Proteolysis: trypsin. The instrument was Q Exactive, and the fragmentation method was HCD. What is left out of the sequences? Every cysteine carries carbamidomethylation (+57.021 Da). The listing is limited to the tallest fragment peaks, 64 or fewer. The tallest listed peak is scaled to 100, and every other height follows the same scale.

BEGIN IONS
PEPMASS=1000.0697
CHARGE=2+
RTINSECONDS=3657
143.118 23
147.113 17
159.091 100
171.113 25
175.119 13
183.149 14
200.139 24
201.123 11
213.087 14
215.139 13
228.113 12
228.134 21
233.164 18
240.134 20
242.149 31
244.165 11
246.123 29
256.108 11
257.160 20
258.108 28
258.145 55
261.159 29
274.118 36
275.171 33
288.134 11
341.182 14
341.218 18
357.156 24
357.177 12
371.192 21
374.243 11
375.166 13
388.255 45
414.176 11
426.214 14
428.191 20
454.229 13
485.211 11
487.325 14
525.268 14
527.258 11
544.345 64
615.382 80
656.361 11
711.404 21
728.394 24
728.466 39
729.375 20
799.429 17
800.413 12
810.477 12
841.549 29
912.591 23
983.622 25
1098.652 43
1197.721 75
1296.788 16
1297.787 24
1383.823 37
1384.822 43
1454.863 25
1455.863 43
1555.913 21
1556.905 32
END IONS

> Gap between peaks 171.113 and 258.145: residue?
Difference 87.032, in line with serine (S) (residue mass 87.032).

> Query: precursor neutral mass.
By the relation M = (m/z − 1.00728) × 2, M is 1998.125 Da.

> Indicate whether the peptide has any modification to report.
Nope.

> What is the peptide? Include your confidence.
1) GISWTASVVDAALIAGVIQK	almost certain

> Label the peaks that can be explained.
143.12 = a_2, 147.11 = y_1, 159.09 = Imm-W, 171.11 = b_2, 201.12 = internal IS, 228.13 = internal AGV, 240.13 = b_3-H2O, 242.15 = internal IQ, 246.12 = internal SW-CO, 256.11 = internal SW-H2O, 257.16 = y_2-H2O, 258.11 = internal DAA, 258.15 = b_3, 274.12 = internal SW, 275.17 = y_2, 288.13 = internal WT, 341.22 = internal VIQ, 357.16 = internal SWT-H2O, 357.18 = internal VDAA, 371.19 = internal DAAL, 375.17 = internal SWT, 388.26 = y_3, 426.21 = b_4-H2O, 487.33 = y_4, 527.26 = b_5-H2O, 544.35 = y_5, 615.38 = y_6, 728.47 = y_7, 841.55 = y_8, 912.59 = y_9, 983.62 = y_10, 1098.65 = y_11, 1197.72 = y_12, 1296.79 = y_13, 1297.79 = y_13+i, 1383.82 = y_14, 1384.82 = y_14+i, 1454.86 = y_15, 1455.86 = y_15+i, 1555.91 = y_16, 1556.91 = y_16+i

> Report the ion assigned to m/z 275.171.
Identity of m/z 275.171: y_2 - the last 2 residues (QK), charge 1+.

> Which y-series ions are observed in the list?
y1, y2, y3, y4, y5, y6, y7, y8, y9, y10, y11, y12, y13, y14, y15 and y16.

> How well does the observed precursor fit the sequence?
Taking 1000.0648 as the calculated m/z, the error equals +4.9 ppm.